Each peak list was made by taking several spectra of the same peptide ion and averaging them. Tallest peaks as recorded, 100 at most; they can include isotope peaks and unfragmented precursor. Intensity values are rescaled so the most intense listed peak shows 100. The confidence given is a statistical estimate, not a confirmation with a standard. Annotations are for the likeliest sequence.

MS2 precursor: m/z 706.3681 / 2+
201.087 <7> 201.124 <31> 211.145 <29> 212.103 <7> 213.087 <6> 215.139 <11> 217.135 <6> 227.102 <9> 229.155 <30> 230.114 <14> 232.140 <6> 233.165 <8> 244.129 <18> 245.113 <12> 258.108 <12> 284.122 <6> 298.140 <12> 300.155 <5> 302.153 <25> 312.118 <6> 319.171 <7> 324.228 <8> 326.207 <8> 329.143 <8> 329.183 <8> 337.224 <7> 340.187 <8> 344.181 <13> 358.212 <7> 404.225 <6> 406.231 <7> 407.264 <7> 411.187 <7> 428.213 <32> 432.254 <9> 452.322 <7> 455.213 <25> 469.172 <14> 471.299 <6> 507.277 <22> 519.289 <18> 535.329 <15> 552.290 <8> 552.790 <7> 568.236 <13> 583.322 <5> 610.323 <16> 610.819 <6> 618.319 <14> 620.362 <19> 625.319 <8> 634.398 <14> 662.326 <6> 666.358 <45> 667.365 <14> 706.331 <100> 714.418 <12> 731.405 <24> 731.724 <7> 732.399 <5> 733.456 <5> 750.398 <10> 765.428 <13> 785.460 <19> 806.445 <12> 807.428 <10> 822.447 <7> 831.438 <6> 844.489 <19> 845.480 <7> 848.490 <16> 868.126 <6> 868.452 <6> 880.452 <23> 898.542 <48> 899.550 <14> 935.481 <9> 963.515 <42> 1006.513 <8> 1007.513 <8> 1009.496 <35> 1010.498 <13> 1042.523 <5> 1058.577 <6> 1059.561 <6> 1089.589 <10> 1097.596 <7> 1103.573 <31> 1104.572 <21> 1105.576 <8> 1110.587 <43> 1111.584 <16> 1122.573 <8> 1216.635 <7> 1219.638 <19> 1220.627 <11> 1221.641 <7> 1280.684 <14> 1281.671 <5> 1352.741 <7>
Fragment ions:
  407.26 y3
  535.33 y5
  634.40 y6
  733.46 y7
  848.49 y8
  963.52 y9
  1110.59 y10
  1280.68 y12
  302.15 b3
  1111.58 y10 M+1
  1281.67 y12 M+1
Potential peptides:
  MGLFDDVVGAFLK [0.99]
Modifications: none
Formula: C66H102N14O18S
Theoretical neutral mass: 1410.7217 Da
Matched intensity: 14%
Backbone bonds with an ion: 8 of 12

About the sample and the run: The sample comes from Escherichia coli. Fragmented by HCD.